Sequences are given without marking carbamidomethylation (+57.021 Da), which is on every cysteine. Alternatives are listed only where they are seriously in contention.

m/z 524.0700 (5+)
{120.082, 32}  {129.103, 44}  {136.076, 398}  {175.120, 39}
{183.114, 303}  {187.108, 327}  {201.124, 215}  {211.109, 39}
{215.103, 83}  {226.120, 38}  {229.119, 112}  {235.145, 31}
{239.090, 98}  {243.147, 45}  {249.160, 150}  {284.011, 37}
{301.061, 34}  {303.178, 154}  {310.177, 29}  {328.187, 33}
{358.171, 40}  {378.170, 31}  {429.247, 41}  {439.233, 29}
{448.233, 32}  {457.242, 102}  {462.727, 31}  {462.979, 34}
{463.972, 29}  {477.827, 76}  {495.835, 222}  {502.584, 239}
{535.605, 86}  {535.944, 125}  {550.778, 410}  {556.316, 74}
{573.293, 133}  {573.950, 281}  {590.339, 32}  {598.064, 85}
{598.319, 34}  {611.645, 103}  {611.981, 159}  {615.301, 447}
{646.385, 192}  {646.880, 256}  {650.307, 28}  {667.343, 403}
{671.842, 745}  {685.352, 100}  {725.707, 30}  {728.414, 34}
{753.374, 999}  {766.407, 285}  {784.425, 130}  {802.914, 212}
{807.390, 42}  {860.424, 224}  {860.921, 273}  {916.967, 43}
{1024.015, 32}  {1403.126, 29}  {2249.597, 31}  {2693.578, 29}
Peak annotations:
| m/z | ion |
|---|---|
| 753.374 | y11(2+) |
| 671.842 | y10(2+) |
| 615.301 | y9(2+) |
| 550.778 | y8(2+) |
| 667.343 | b6-H2O |
| 136.076 | immonium Y |
| 187.108 | int DV-CO |
| 766.407 | b7-H2O |
| 573.950 | y13(3+) |
| 860.921 | y13(2+) isotope |
| 502.584 | y11(3+) |
| 860.424 | y13(2+) |
| 201.124 | a2 |
| 802.914 | y12(2+) |
| 611.981 | y14(3+) isotope |
| 303.178 | y2 |
| 784.425 | b7 |
| 535.944 | y12(3+) isotope |
| 229.119 | b2 |
| 611.645 | y14(3+) |
| 457.242 | int VNKD |
| 685.352 | b6 |
| 535.605 | y12(3+) |
| 215.103 | int DV |
| 243.147 | int NK |
| 916.967 | y14(2+) |
| 807.390 | y6 |
| 358.171 | int NKD |
| 211.109 | b2-H2O |
| 175.120 | y1 |
| 328.187 | b3 |
| 1024.015 | y16(2+) |
| 448.233 | y10(3+) |
| 378.170 | int DVY |
| 725.707 | y17(3+) |
| 310.177 | b3-H2O |
Likeliest peptide: EVVNKDVLDVYIEHRLMMEQR [0.90]
Mods: none; Mass error: -2.4 ppm; Bond coverage: 15 of 20; From protein: DNA replication licensing factor MCM7 (MCM7, P33993); Protein's organism: Homo sapiens

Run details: In terms of species, the sample is from Homo sapiens. The proteins were cleaved with trypsin. Fragmentation type: HCD.